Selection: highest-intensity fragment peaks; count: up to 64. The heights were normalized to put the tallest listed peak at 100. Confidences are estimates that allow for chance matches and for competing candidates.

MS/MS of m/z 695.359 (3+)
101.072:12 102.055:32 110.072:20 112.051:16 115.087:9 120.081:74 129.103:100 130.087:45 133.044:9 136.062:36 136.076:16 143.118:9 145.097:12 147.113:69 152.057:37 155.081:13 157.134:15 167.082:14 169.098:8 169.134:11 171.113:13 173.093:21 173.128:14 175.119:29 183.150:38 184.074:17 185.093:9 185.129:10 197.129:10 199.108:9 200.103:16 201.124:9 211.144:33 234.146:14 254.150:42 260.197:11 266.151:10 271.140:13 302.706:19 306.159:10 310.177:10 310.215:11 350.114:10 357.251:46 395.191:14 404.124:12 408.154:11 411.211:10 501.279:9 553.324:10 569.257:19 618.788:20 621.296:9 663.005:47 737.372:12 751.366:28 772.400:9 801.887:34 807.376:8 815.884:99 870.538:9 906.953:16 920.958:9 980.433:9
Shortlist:
- ATVAQALKS(+79.97)PS(+79.97)PVKQALSK - 0.90
PTMs: phosphorylation on S9 and phosphorylation on S11
Calculated monoisotopic mass: 2083.0480 Da
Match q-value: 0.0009
Protein match: Erythromycin esterase (NCU00222, U9W362)
Protein positions: 500-518
Species: Neurospora crassa
Annotated peaks:
101.072 12 imm. Q
102.055 32 ?
110.072 20 ?
112.051 16 ?
115.087 9 ?
120.081 74 ?
129.103 100 y1-H2O
130.087 45 y1-NH3
133.044 9 ?
136.062 36 ?
136.076 16 ?
143.118 9 ?
145.097 12 a2
147.113 69 y1
152.057 37 ?
155.081 13 b2-H2O
157.134 15 ?
167.082 14 ?
169.098 8 ?
169.134 11 ?
171.113 13 ?
173.093 21 b2
173.128 14 ?
175.119 29 ?
183.150 38 ?
184.074 17 ?
185.093 9 ?
185.129 10 ?
197.129 10 ?
199.108 9 ?
200.103 16 ?
201.124 9 y4-NH3²⁺
211.144 33 ?
234.146 14 y2
254.150 42 b3-H2O
260.197 11 ?
266.151 10 ?
271.140 13 ?
302.706 19 ?
306.159 10 ?
310.177 10 ?
310.215 11 ?
350.114 10 ?
357.251 46 ?
395.191 14 ?
404.124 12 ?
408.154 11 ?
411.211 10 ?
501.279 9 ?
553.324 10 ?
569.257 19 ?
618.788 20 ?
621.296 9 ?
663.005 47 ?
737.372 12 ?
751.366 28 ?
772.400 9 ?
801.887 34 ?
807.376 8 ?
815.884 99 ?
870.538 9 y8
906.953 16 y16²⁺
920.958 9 ?
980.433 9 ?

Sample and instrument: The sample analysed here came from Neurospora crassa. The sample: strain: FGSC 2489; genotype: wild type; medium: Vogel's salts, pre-grown on 2% sucrose; treatment: glucomannodextrins; dose: 2 mM; time: 2 minute; extract: IMAC phosphopeptide enrichment. Enzyme used for proteolysis: trypsin. The peptides were measured on Q Exactive.